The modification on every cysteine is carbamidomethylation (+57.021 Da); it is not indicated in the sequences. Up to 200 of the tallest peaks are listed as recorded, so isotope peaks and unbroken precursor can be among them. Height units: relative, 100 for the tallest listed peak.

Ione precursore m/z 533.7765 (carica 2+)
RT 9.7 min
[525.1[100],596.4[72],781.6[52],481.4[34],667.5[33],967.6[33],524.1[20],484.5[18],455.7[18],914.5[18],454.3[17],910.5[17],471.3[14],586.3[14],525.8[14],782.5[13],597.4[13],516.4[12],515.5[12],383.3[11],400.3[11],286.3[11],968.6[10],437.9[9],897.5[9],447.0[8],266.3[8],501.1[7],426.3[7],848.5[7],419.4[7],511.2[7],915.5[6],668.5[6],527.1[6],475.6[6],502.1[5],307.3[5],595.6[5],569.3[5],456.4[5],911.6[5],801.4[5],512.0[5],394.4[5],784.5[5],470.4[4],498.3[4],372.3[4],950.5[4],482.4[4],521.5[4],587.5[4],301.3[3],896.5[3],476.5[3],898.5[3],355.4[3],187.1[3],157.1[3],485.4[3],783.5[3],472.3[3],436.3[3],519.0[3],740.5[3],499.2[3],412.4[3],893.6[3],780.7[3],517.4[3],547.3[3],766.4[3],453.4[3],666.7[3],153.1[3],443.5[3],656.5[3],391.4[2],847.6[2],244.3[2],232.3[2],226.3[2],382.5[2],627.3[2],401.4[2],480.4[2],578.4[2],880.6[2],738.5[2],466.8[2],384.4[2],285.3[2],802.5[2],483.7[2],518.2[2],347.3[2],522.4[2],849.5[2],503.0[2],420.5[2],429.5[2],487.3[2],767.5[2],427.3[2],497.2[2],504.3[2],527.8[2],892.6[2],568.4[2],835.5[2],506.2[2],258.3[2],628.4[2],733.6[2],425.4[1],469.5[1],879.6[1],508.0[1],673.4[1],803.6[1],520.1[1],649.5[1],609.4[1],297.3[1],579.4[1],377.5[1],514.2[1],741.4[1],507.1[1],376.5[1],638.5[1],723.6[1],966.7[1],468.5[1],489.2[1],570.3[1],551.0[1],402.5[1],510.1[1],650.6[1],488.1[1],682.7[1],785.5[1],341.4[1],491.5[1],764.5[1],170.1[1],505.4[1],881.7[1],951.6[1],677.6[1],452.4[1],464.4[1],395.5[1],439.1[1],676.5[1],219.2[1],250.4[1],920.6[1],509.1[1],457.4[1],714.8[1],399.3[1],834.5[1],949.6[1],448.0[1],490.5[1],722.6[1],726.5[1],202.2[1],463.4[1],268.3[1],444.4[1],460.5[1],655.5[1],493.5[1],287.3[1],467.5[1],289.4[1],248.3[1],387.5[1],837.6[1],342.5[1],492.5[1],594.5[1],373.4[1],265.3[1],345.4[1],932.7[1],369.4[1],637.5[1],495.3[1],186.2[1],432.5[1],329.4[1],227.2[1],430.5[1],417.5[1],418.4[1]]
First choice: VGENADSQIK[Label:13C(6)] 99%
Chemical formula: C37[13C]6H73N13O18 | Precursor error: -1.3 ppm | Explained intensity: 61% | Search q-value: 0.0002 | Protein's organism: Homo sapiens | Observed mass: 1065.538 Da
Assigned peaks:
157.1,b2
266.3,y2
286.3,b3
372.3,a4
383.3,b4-NH3
384.4,b4-NH3 isotope
394.4,y3
395.5,y3 isotope
400.3,b4
401.4,b4 isotope
447.0,y8-H2O²⁺
454.3,b5-NH3
471.3,b5
472.3,b5 isotope
481.4,y4
482.4,y4 isotope
484.5,y9²⁺
525.1,prec-H2O²⁺
569.3,b6-NH3
570.3,b6-NH3 isotope
578.4,y5-H2O
586.3,b6
587.5,b6 isotope
596.4,y5
597.4,y5 isotope
667.5,y6
668.5,y6 isotope
781.6,y7
782.5,y7 isotope
784.5,b8-NH3
785.5,b8-NH3 isotope
801.4,b8
802.5,b8 isotope
896.5,b9-H2O
897.5,b9-NH3
898.5,b9-NH3 isotope
910.5,y8
911.6,y8 isotope
914.5,b9
915.5,b9 isotope
950.5,y9-NH3
951.6,y9-NH3 isotope
967.6,y9
968.6,y9 isotope

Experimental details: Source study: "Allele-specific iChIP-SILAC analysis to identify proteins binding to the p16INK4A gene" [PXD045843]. Sample organism: Homo sapiens. Experimental condition: strain: HCT116; material: cells; treatment: anti-FLAG immunoprecipitation (iChIP of p16INK4A locus). The protease here was trypsin. Tandem mass spectra were obtained on LTQ Orbitrap Velos by means of CID fragmentation. Fragment tolerance: 0.5 m/z.